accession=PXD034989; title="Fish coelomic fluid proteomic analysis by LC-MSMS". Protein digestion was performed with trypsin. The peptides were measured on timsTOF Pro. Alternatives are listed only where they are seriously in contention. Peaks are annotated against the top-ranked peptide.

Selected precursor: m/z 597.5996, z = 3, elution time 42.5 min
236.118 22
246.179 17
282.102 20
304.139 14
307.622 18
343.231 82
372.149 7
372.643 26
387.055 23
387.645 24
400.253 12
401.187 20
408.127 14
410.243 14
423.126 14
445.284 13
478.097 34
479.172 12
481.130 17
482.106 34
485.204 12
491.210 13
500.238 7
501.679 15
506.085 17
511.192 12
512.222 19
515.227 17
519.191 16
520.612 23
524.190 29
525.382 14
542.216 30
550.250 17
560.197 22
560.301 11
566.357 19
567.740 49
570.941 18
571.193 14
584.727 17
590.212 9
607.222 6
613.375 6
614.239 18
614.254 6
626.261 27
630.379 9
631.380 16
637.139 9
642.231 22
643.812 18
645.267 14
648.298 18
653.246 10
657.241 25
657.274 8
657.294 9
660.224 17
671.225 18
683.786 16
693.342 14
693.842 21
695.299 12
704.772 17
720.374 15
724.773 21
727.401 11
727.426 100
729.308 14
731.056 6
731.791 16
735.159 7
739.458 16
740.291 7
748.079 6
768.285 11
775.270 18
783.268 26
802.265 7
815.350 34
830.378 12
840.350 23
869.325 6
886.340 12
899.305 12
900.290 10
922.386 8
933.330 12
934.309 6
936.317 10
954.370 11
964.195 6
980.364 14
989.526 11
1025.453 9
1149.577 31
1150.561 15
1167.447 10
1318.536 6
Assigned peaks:
m/z 246.179: y2
m/z 343.231: y3
m/z 408.127: b3
m/z 614.239: a5
m/z 630.379: y6
m/z 642.231: b5
m/z 643.812: y11^2
m/z 724.773: b12^2
m/z 727.426: y7
m/z 802.265: b6
m/z 830.378: y14^2
m/z 989.526: y9
m/z 1149.577: y10
Possible identities:
#1 MM[+15.9949]EPHC[+57.0215]FDPSVTPVK: likely, 70%
#2 M[+15.9949]MEPHC[+57.0215]FDPSVTPVK: long shot, 25%
Too few site-determining ions to place the modification firmly.
Observed mass: 1789.777 Da